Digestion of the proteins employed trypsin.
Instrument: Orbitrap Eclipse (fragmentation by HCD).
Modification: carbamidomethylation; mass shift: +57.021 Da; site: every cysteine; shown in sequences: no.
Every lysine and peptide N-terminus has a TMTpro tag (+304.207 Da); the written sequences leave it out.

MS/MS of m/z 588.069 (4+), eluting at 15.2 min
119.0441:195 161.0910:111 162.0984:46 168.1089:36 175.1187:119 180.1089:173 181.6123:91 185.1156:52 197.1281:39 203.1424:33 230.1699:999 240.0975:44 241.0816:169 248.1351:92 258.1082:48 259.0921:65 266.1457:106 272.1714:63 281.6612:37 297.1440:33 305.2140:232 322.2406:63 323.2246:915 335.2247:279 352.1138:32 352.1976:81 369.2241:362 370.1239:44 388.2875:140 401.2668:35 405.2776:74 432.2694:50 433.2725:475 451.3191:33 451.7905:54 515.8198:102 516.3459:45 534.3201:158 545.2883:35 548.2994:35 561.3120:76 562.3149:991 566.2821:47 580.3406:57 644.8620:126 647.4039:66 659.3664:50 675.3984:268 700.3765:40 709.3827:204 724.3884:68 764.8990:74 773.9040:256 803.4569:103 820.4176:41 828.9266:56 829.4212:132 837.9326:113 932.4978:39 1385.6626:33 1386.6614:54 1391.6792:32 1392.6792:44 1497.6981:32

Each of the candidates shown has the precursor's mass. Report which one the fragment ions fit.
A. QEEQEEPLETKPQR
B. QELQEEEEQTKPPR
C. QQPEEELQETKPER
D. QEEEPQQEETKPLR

Candidate B, QELQEEEEQTKPPR.

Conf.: near certain
Ions assigned:
m/z 175.1187: y1
m/z 272.1714: y2
m/z 369.2241: y3
m/z 185.1156: y3²⁺
m/z 401.2668: y4²⁺
m/z 451.7905: y5²⁺
m/z 515.8198: y6²⁺
m/z 580.3406: y7²⁺
m/z 644.8620: y8²⁺
m/z 709.3827: y9²⁺
m/z 773.9040: y10²⁺
m/z 837.9326: y11²⁺
m/z 433.2725: b1
m/z 562.3149: b2
m/z 675.3984: b3
m/z 803.4569: b4
m/z 932.4978: b5
m/z 352.1976: y3-NH3
m/z 700.3765: y9-H2O²⁺
m/z 764.8990: y10-H2O²⁺
m/z 828.9266: y11-H2O²⁺
m/z 829.4212: y11-NH3²⁺
m/z 545.2883: b2-NH3
m/z 405.2776: a1
m/z 534.3201: a2
m/z 647.4039: a3
m/z 240.0975: int QE-H2O
m/z 241.0816: int EE-H2O
m/z 258.1082: int QE
m/z 259.0921: int EE
m/z 305.2140: cleaved tag